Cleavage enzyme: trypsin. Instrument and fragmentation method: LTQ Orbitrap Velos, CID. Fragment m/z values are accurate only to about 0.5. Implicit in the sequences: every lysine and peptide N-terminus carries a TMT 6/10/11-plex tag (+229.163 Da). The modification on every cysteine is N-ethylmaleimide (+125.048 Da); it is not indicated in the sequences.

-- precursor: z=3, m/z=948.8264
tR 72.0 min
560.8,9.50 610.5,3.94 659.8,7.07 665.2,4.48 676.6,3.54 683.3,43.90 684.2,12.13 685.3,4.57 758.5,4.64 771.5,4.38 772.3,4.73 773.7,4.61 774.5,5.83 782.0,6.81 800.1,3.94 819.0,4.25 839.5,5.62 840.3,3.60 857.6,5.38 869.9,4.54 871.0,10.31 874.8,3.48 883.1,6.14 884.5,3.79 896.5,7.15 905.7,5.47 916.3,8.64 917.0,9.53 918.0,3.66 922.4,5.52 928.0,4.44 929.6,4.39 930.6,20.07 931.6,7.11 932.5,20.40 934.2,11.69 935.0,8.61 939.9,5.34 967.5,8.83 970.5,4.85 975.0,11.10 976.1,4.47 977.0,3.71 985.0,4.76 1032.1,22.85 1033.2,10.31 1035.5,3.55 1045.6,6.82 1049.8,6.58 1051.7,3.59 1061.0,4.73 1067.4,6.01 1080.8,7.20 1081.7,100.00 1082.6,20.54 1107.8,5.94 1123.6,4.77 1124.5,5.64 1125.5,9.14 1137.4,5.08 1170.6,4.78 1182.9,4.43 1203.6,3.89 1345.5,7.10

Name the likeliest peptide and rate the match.
KEMSADVVCMSLANVPPGEQR
P(correct): 99%

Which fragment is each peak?
y(6) 683.3 | y(8) 896.5 | y(9) 967.5 | b(6)(2+) 560.8 | b(10)(2+) 839.5 | b(11)(2+) 883.1 | b(13)(2+) 975.0 | b(14)(2+) 1032.1 | b(15)(2+) 1081.7 | b(12)-H2O(2+) 930.6 | y(6) 13C 684.2

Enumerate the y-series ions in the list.
y6, y8 and y9.

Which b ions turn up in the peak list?
b6, b10, b11, b13, b14 and b15.